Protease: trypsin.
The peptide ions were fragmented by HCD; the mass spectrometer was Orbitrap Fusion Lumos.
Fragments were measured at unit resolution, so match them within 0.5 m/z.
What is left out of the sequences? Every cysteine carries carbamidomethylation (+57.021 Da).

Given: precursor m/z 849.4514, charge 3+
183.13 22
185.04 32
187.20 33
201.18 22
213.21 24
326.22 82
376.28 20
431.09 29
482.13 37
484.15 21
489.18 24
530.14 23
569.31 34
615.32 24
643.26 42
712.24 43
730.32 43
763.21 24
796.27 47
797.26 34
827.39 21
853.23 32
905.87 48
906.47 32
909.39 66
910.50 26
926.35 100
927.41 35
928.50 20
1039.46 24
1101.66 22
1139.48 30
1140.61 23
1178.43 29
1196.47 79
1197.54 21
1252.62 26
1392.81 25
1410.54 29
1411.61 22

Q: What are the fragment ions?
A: 482.13 = y4, 569.31 = y5, 796.27 = y7, 909.39 = y8, 1139.48 = y10, 1196.47 = y11, 1410.54 = y13, 201.18 = b4++, 530.14 = b5, 643.26 = b6, 730.32 = b7, 827.39 = b8, 926.35 = b9, 1178.43 = y11-H2O, 712.24 = b7-H2O, 615.32 = a6, 910.50 = y8 13C, 927.41 = b9 13C, 1140.61 = y10 13C, 1197.54 = y11 13C, 1411.61 = y13 13C

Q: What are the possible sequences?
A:
1. PGFVELSPVPIDVGTEINLSFSTK (confidence 99%)

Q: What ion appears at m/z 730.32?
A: The ion b7 gives the peak at m/z 730.32; it corresponds to the first 7 residues (PGFVELS), charge 1+.

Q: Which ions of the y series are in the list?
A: y4, y5, y7, y8, y10, y11 and y13.

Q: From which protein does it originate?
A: Laminin subunit alpha-2 (LAMA2, P24043), residues 2534 to 2557.

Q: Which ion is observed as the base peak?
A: The ion observed at m/z 926.35 is b9. It represents the first 9 residues (PGFVELSPV), charge 1+.